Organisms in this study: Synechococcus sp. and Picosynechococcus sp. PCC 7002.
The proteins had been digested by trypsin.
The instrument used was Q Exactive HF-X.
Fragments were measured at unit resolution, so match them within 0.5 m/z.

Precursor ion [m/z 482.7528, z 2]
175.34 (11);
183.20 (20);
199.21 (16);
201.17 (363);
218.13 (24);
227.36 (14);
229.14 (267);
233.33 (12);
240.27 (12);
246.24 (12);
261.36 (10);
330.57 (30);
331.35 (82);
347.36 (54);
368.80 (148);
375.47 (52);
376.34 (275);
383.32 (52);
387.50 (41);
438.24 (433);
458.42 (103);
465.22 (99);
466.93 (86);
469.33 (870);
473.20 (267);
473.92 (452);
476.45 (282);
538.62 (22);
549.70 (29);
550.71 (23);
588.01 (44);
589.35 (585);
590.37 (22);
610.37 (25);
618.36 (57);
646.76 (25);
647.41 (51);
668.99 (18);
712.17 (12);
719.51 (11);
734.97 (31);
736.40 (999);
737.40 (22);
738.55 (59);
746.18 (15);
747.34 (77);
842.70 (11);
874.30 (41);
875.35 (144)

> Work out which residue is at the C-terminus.
Alanine, written A.

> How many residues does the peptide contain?
8 amino acid residues.

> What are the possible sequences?
DLFIEEKA (prob. 0.99)

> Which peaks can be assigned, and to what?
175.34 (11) ?;
183.20 (20) ?;
199.21 (16) ?;
201.17 (363) a2;
218.13 (24) y2;
227.36 (14) ?;
229.14 (267) b2;
233.33 (12) ?;
240.27 (12) ?;
246.24 (12) ?;
261.36 (10) ?;
330.57 (30) ?;
331.35 (82) ?;
347.36 (54) y3;
368.80 (148) y6^2;
375.47 (52) ?;
376.34 (275) b3;
383.32 (52) ?;
387.50 (41) ?;
438.24 (433) b7^2;
458.42 (103) ?;
465.22 (99) ?;
466.93 (86) ?;
469.33 (870) ?;
473.20 (267) ?;
473.92 (452) prec-H2O^2;
476.45 (282) y4;
538.62 (22) ?;
549.70 (29) ?;
550.71 (23) ?;
588.01 (44) ?;
589.35 (585) y5;
590.37 (22) ?;
610.37 (25) ?;
618.36 (57) b5;
646.76 (25) ?;
647.41 (51) ?;
668.99 (18) ?;
712.17 (12) ?;
719.51 (11) ?;
734.97 (31) ?;
736.40 (999) y6;
737.40 (22) y6+i;
738.55 (59) ?;
746.18 (15) ?;
747.34 (77) b6;
842.70 (11) ?;
874.30 (41) ?;
875.35 (144) b7

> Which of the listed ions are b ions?
b2, b3, b5, b6 and b7.

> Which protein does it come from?
Large ribosomal subunit protein uL1 (rplA, B1XJH1, Picosynechococcus sp.), residues 231 to 238.

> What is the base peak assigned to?
The peak at m/z 736.40 is y6: the last 6 residues (FIEEKA), charge 1+.